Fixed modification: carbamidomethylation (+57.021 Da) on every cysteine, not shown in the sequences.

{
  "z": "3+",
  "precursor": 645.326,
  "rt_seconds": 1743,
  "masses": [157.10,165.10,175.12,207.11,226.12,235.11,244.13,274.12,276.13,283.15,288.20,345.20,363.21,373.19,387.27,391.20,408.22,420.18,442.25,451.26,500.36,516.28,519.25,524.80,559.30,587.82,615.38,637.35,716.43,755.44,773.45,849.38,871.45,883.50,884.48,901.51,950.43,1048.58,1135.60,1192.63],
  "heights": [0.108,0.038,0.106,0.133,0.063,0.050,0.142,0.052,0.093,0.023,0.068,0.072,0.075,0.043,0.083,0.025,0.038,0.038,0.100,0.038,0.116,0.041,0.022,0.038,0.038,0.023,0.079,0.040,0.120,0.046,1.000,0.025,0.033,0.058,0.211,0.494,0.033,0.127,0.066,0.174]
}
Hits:
1. KDGNELTLLTCDNAEIK (0.90)
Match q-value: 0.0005
Precursor neutral mass: 1932.956 Da
Explained peaks:
- 226.12: b2-H2O
- 244.13: b2
- 283.15: b3-H2O
- 849.38: y7
- 871.45: b8
- 950.43: y8

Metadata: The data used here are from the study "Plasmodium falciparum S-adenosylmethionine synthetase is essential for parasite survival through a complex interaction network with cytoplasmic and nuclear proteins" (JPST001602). Sample conditions: organism: Plasmodium falciparum; strain: NF54; extract: streptavidin pull-down of biotinylated proteins; method: nanoLC-MS/MS Orbitrap Exploris 480 DDA positive mode. The proteins underwent trypsin digestion. Fragmented using HCD.